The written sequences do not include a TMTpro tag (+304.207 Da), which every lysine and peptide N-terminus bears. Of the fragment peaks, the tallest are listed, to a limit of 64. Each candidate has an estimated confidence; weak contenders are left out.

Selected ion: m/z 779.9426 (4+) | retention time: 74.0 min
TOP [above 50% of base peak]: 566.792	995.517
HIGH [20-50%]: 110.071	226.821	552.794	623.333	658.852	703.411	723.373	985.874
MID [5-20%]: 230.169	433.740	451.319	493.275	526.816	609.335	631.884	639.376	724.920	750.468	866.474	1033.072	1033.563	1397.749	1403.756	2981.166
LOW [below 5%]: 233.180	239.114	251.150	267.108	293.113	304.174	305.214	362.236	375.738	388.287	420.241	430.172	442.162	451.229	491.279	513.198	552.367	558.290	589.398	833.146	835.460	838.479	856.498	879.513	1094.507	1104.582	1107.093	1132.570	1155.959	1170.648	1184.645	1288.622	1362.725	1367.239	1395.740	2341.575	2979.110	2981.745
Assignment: GEEKPIWIYDRLEEPTTK
Probability correct: 0.90
Mods: only the fixed ones
Theoretical neutral mass: 3115.7375 Da
Precursor mass error: +1.2 ppm
Share of listed intensity explained: 12%
Bonds covered: 11 of 17
Protein match: Cys/Met metabolism lyase (PLP-dependent) (Bd1386, Q6MN74)
Location: 62-79
Measured neutral mass: 3115.741 Da
Stretches of unproven order: P5-I6, I8-D10, R11-E13, P15-T16
Peak annotations: 305.214 whole tag, 362.236 b1, 375.738 y4^2, 451.319 y1, 491.279 b2, 526.816 b4^2, 552.367 y2, 631.884 b6^2, 639.376 y8^2, 724.920 b7^2, 750.468 y4, 833.146 y15^3, 879.513 y5, 1033.072 y14^2

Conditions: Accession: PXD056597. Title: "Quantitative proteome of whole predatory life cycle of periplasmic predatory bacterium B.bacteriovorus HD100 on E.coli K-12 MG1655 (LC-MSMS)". The sample analysed here came from Bdellovibrio bacteriovorus HD100. The sample: strain: HD100 and K-12 MG1655; material: cell pellet; genotype: wild type; medium: Ca/HEPES buffer. The digest was prepared with trypsin. Which instrument? Orbitrap Fusion Lumos.